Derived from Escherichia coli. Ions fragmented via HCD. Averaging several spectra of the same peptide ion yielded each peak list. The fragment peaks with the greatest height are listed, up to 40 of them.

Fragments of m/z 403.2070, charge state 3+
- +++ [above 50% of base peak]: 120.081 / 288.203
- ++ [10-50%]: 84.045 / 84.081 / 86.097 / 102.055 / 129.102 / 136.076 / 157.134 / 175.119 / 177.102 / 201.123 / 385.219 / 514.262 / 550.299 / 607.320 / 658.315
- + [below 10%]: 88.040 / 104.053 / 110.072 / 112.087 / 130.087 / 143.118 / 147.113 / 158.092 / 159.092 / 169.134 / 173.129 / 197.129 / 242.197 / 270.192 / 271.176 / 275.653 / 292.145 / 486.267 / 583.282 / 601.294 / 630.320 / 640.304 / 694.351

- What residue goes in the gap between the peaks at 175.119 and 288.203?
  The distance between the peaks is 113.084, which fits the residue mass of leucine or isoleucine (L/I), 113.084.

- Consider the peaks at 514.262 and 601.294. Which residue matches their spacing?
  Delta = 87.032; match: serine (S) (residue mass 87.032).

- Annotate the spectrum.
  175.12,y1
288.20,y2
550.30,y4
275.65,y4 2+
607.32,y5
694.35,y6
270.19,b2
385.22,b3
514.26,b4
601.29,b5
658.32,b6
158.09,y1-NH3
271.18,y2-NH3
583.28,b5-H2O
292.15,b5-H2O 2+
640.30,b6-H2O
242.20,a2
486.27,a4
630.32,a6
84.05,E-H2O immonium
86.10,L/I immonium
88.04,D immonium
102.06,E immonium
112.09,R-NH3 immonium
120.08,F immonium

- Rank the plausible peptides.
  1) RIDESGFDIR 99%

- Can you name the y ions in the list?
  y1, y2, y4, y5 and y6.

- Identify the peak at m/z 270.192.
  The ion b2 gives the peak at m/z 270.192; it corresponds to the first 2 residues (RI), charge 1+.

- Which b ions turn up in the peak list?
  b2, b3, b4, b5 and b6.

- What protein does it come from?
  Ribulose-phosphate 3-epimerase (rpe, P0AG07), residues 164 to 173.